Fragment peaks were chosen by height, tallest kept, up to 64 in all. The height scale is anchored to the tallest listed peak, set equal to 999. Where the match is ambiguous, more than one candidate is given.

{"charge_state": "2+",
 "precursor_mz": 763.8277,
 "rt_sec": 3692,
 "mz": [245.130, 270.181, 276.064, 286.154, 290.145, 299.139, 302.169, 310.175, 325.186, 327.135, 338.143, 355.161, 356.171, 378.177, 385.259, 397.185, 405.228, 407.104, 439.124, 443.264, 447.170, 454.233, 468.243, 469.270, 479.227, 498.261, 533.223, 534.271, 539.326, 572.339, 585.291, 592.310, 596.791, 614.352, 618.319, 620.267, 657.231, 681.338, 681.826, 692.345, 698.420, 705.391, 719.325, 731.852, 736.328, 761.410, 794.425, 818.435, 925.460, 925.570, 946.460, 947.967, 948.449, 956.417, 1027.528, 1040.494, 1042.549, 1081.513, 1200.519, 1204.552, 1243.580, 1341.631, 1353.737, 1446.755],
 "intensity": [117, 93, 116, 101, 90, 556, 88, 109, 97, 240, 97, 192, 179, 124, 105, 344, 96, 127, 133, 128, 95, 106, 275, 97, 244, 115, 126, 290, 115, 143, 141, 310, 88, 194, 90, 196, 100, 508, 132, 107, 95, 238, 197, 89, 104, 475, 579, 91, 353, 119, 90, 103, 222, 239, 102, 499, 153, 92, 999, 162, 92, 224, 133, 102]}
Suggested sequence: YYC(cam)DMIFEVMR, 99%
Modified residues: carbamidomethylation on C3
Formula: C68H99N15O19S3
Intensity explained: 36%
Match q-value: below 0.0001
Observed mass: 1525.641 Da
Order not fixed by the main ion series: V9-R11
Ions assigned: y3 = 405.23 | y4 = 534.27 | y5 = 681.34 | y6 = 794.43 | y7 = 925.46 | y8 = 1040.49 | y9 = 1200.52 | b2 = 327.14 | y7-H2O²⁺ = 454.23 | a2 = 299.14 | int. C(cam)DM = 407.10

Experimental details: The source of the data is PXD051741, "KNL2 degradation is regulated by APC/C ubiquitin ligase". Species sampled: Arabidopsis thaliana. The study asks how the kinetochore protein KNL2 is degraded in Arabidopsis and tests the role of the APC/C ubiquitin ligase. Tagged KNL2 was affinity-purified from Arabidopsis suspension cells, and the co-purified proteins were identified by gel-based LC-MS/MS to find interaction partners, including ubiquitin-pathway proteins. Sample details: extract: IgG bead affinity purification, in-gel tryptic digest. Protein cleavage by trypsin. MS instrument: maXis.